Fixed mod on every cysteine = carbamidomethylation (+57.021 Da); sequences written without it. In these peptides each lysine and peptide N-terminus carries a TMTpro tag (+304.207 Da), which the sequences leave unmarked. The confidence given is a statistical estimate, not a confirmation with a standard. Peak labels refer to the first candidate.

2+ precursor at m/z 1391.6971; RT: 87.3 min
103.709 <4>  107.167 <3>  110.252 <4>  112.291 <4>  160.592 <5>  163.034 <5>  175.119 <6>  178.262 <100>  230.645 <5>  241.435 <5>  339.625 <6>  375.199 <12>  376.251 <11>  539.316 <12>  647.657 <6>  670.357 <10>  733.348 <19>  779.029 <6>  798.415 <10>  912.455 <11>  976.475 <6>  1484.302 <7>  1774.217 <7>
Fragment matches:
y1	175.12
y3	375.20
b1	376.25
b2	539.32
b3	670.36
y7	733.35
b4	798.42
b5	912.46
Suggested sequence: AYMQNPNAIILCIQDGSVDAER (90%)
Modified residues: only the fixed ones
Precursor mass error: +1.7 ppm
Bond coverage: 8 of 21
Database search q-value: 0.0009
Precursor neutral mass: 2781.380 Da

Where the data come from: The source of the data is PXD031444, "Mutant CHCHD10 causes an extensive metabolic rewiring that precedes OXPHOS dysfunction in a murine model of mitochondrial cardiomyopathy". The origin of the sample is Mus musculus. Conditions of this sample: material: heart. Digestion protease: trypsin. Fragmentation was carried out by HCD, with Orbitrap Fusion Lumos as the instrument.